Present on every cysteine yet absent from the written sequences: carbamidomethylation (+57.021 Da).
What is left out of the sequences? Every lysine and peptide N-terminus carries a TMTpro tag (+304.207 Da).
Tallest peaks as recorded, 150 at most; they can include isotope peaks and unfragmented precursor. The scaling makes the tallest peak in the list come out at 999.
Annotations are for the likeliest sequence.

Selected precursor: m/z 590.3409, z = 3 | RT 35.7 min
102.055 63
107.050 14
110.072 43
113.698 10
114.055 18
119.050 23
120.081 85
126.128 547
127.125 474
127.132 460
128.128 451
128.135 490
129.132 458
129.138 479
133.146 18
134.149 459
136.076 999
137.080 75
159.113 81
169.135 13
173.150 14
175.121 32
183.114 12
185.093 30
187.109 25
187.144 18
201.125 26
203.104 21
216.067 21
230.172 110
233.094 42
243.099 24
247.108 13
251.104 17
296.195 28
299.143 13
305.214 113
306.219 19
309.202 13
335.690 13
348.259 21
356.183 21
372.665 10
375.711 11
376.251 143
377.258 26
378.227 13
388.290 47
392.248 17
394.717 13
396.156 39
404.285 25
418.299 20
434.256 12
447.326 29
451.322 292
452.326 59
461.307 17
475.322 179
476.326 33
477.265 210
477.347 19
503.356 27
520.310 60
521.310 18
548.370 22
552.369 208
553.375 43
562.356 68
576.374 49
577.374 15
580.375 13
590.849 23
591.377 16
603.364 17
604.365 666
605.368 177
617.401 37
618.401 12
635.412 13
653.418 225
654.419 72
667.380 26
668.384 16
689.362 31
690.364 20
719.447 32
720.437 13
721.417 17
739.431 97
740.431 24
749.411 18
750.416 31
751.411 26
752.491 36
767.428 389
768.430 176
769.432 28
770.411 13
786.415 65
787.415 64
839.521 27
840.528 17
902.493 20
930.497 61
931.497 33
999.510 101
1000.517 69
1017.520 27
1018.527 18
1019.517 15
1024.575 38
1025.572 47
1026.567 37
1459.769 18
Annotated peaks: 451.32 y1, 552.37 y2, 653.42 y3, 752.49 y4, 839.52 y5, 376.25 b1, 475.32 b2, 604.37 b3, 767.43 b4, 930.50 b5, 1017.52 b6, 635.41 y3-H2O, 749.41 b4-H2O, 999.51 b6-H2O, 348.26 a1, 447.33 a2, 576.37 a3, 739.43 a4, 902.49 a5, 159.11 int SV-CO, 183.11 int VT-H2O, 185.09 int TT-H2O, 187.11 int SV, 201.13 int VT, 203.10 int TT, 233.09 int YS-H2O, 251.10 int YS, 102.06 imm E, 136.08 imm Y, 305.21 intact tag, 126.13 reporter, 127.13 reporter, 127.13 reporter, 128.13 reporter, 128.14 reporter, 129.13 reporter, 129.14 reporter, 133.15 reporter, 134.15 reporter, 137.08 imm Y M+1, 306.22 intact tag M+1, 377.26 b1 M+1, 452.33 y1 M+1, 476.33 b2 M+1, 553.38 y2 M+1, 577.37 a3 M+1, 605.37 b3 M+1, 654.42 y3 M+1, 740.43 a4 M+1, 768.43 b4 M+1, 769.43 b4 M+2, 840.53 y5 M+1, 931.50 b5 M+1, 1000.52 b6-H2O M+1, 1018.53 b6 M+1
Best hit: AVEYYSVTTK
Confidence: 0.99
PTMs: only the fixed ones
Chemical formula: C69[13C]14H131N13[15N]4O24
Calculated mass: 1767.9904 Da
Error: +5.9 ppm
Protein match: Constitutive coactivator of PPAR-gamma-like protein 2 (Fam120c, Q8C3F2)
Residues: 395-404
Protein's organism: Mus musculus
Residues whose order the peaks leave open: none

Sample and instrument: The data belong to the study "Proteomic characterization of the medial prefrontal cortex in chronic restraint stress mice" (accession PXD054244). Species sampled: Mus musculus. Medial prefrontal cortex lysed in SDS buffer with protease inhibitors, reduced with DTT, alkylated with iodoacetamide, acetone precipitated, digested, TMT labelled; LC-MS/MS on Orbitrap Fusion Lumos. Sample conditions: material: medial prefrontal cortex. Digestion enzyme: trypsin. Note that the instrument was Orbitrap Fusion Lumos.